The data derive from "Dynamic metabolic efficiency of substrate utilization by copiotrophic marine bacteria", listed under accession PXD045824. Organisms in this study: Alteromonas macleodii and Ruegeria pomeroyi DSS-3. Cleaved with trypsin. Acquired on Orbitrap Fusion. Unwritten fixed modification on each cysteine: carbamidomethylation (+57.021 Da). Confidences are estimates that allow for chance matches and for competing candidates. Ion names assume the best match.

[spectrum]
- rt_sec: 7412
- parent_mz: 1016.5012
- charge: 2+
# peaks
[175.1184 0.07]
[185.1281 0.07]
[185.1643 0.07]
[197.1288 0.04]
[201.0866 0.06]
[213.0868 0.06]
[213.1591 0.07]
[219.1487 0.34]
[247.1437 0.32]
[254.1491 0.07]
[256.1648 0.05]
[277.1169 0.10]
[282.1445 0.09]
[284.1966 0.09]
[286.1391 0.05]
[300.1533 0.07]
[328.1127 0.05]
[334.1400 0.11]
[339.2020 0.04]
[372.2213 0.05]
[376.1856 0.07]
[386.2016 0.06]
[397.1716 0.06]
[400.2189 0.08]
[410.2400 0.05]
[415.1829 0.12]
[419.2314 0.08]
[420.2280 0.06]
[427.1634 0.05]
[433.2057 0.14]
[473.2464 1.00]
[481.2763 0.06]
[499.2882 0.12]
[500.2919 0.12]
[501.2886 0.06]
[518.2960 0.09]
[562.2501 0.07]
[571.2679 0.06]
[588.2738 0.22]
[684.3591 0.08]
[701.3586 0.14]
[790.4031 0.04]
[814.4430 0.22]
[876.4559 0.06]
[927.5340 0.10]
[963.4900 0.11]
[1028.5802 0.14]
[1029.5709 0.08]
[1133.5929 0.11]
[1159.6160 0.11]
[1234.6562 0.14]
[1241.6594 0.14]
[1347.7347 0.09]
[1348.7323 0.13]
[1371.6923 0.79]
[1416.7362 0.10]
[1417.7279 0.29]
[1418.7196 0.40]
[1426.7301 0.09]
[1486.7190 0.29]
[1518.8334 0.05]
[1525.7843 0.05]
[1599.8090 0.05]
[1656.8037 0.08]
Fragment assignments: 175.1184 [y1]; 473.2464 [y5]; 588.2738 [y6]; 701.3586 [y7]; 814.4430 [y8]; 927.5340 [y9]; 1028.5802 [y10]; 1159.6160 [y11]; 1371.6923 [y13]; 1486.7190 [y14]; 1599.8090 [y15]; 1656.8037 [y16]; 247.1437 [b2]; 376.1856 [b3]; 433.2057 [b4]; 1426.7301 [b13-H2O]; 219.1487 [a2]; 213.0868 [internal-DP]; 277.1169 [internal-FE]; 282.1445 [internal-EGI-H2O]; 286.1391 [internal-GID]; 300.1533 [internal-EGI]; 328.1127 [internal-DPD]; 334.1400 [internal-FEG]; 415.1829 [internal-EGID]
Best match: VFEGIDPDMTILIDGPSGR
Match probability: 0.99
Modifications: none | Molecular formula: C89H142N22O30S | Theoretical neutral mass: 2030.9983 Da | Precursor error: -5.1 ppm | Intensity explained: 58% | Species: Ruegeria pomeroyi | Precursor neutral mass: 2030.988 Da